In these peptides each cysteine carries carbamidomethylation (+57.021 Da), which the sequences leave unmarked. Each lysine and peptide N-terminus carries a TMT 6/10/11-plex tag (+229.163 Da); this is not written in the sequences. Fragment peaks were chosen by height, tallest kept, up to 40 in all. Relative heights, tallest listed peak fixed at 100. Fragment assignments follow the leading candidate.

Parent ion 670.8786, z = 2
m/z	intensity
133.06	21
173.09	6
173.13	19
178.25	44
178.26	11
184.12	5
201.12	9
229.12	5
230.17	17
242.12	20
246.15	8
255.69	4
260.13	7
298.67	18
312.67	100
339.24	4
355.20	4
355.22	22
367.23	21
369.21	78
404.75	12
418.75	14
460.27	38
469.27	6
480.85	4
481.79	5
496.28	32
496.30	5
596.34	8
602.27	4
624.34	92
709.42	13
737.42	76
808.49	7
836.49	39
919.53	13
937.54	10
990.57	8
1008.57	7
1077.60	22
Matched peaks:
mz,ion
133.06,y1
246.15,y2
367.23,b1
496.28,b2
624.34,b3
737.42,b4
836.49,b5
418.75,b5(2+)
937.54,b6
469.27,b6(2+)
1008.57,b7
229.12,y2-17
919.53,b6-18
460.27,b6-18(2+)
990.57,b7-18
1077.60,b8-18
339.24,a1
596.34,a3
709.42,a4
808.49,a5
173.09,int(TA)
173.13,int(VT-28)
201.12,int(VT)
242.12,int(TAS-18)
260.13,int(TAS)
230.17,whole tag
Match: HEQLVTASIN
Certainty: 99%
Modifications: only the fixed ones
Formula: C55[13C]4H98N15[15N]O19
Monoisotopic mass: 1339.7299 Da
Error: +9.5 ppm
Matched intensity: 62%
Taxon: Desulfitobacterium hafniense

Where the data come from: The origin of the sample is Desulfitobacterium hafniense DCB-2. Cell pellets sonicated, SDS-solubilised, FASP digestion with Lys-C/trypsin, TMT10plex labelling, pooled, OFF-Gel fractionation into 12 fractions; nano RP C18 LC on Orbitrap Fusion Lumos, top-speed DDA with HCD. Digestion protease: trypsin. Fragmentation: HCD; instrument: Orbitrap Fusion Lumos.